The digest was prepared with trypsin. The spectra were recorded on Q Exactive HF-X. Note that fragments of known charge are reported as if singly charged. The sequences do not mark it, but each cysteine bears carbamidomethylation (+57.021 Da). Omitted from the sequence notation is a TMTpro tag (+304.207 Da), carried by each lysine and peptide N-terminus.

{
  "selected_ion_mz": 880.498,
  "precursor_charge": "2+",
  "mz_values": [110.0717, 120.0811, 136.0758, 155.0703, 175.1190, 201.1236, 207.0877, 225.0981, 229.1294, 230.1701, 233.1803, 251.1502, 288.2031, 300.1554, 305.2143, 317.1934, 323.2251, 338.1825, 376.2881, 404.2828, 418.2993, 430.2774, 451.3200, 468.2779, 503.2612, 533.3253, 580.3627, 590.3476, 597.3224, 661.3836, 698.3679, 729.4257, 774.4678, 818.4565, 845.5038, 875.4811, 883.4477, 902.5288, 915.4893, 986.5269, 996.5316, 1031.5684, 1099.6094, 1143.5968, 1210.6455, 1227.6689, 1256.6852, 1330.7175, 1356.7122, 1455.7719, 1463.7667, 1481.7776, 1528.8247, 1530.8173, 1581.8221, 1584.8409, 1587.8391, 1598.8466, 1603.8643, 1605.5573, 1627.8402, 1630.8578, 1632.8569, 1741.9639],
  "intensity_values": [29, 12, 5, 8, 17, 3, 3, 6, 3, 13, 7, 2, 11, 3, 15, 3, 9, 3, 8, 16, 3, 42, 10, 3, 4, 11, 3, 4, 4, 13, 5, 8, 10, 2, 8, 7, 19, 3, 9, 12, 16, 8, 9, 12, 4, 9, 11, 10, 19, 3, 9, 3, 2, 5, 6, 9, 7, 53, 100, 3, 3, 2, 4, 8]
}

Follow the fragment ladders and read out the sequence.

The neutral mass is 1758.981 Da for the 2+ precursor at m/z 880.498.

With water plus a proton (19.018) as the starting point, the y ladder from the C-terminus reads:
y1 175.1190: +156.1012 = R
y3 317.1934: +142.0744 = possibly A + A
y4 430.2774: +113.0840 = L/I
y 729.4257: +299.1483 = a mass that would fit L/I + W
y 915.4893: +186.0636 = a mass that would fit W, or A + D, or E + G
y 986.5269: +71.0376 = A
y 1099.6094: +113.0825 = L/I
y 1227.6689: +128.0595 = Q
y 1356.7122: +129.0433 = E
From: last y ion; to: whole peptide (MH+); difference: 403.28 = V with the terminal +304.21

The b ladder begins at 1.007 (a proton) and is read from the N-terminus:
b1 404.2828: +403.2755 = V with the terminal +304.21
b2 533.3253: +129.0425 = E
b3 661.3836: +128.0583 = Q
b4 774.4678: +113.0842 = L/I
b5 845.5038: +71.0360 = A
b6 902.5288: +57.0250 = G
b7 1031.5684: +129.0396 = possibly E
b 1330.7175: +299.1491 = a mass that would fit L/I + W

That gives VEQLAG[129.0396 Da][299.1491 Da]L[142.0744 Da]R; these steps do not settle the rest. L is written for L/I.

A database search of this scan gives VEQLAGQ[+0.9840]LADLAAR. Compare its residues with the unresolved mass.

- Q[+0.9840]: calculated 129.043, observed 129.0396
- LAD: calculated 299.148, observed 299.1491
- AA: calculated 142.074, observed 142.0744
The whole peptide comes to 1758.980 Da, against 1758.981 measured.

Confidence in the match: high, 99%
What each peak is: 175.1190 = y1; 317.1934 = y3; 430.2774 = y4; 729.4257 = y7; 915.4893 = y9; 986.5269 = y10; 1099.6094 = y11; 1227.6689 = y12; 1356.7122 = y13; 404.2828 = b1; 533.3253 = b2; 661.3836 = b3; 774.4678 = b4; 845.5038 = b5; 902.5288 = b6; 1031.5684 = b7; 1330.7175 = b10; 229.1294 = y2-NH3; 1210.6455 = y12-NH3; 376.2881 = a1; 300.1554 = int. GQ[+0.9840]L; 305.2143 = tag ion